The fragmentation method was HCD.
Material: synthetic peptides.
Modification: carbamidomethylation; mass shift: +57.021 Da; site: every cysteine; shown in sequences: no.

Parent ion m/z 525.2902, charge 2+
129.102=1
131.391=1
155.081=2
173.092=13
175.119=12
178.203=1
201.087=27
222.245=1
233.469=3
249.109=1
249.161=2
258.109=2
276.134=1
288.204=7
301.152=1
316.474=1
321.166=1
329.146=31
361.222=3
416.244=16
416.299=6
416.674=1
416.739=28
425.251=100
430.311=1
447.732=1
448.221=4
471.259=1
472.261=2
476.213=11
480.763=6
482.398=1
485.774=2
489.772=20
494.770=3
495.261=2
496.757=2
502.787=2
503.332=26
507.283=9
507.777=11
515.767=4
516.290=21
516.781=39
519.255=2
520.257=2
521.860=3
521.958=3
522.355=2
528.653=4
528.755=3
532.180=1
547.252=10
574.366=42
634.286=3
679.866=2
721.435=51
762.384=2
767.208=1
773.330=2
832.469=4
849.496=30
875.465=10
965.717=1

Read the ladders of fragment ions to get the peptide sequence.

The precursor sits at m/z 525.2902 with charge 2+, so the neutral mass is 1048.566 Da.

y series, C-terminal end first, starting from the mass of water plus a proton (19.018):
y1 175.119: +156.101 = R
y2 288.204: +113.085 = L/I
y3 416.299: +128.095 = K
y4 503.332: +87.033 = S
y5 574.366: +71.034 = A
y6 721.435: +147.069 = F
y7 849.496: +128.061 = Q
MH+ - last y ion: 200.08 = tentatively A + E, order unknown

b series from the N-terminal end, starting value H+ (1.007):
b2 201.087: +200.080 = tentatively A + E, order unknown
b3 329.146: +128.059 = Q
b4 476.213: +147.067 = F
b5 547.252: +71.039 = A
b6 634.286: +87.034 = S
b7 762.384: +128.098 = K
b8 875.465: +113.081 = L/I
From the final b ion to the full peptide (MH+, water subtracted): 156.10 = R

Combined: (200.080 Da)QFASKLR. These steps give only the mass of each gap. Read L as L or I.

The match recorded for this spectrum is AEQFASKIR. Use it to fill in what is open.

200.080 = AE (calculated 200.080)
Its calculated mass is 1048.567 Da, and the precursor gives 1048.566.

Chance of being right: 99%
Annotation:
175.119  y1
288.204  y2
416.299  y3
503.332  y4
574.366  y5
721.435  y6
361.222  y6++
849.496  y7
425.251  y7++
489.772  y8++
201.087  b2
329.146  b3
476.213  b4
547.252  b5
634.286  b6
762.384  b7
875.465  b8
832.469  y7-NH3
416.244  y7-H2O++
416.739  y7-NH3++
480.763  y8-H2O++
173.092  a2
301.152  a3
448.221  a4
519.255  a5
516.290  parent-H2O++
516.781  parent-NH3++
258.109  int. EQ
276.134  int. QF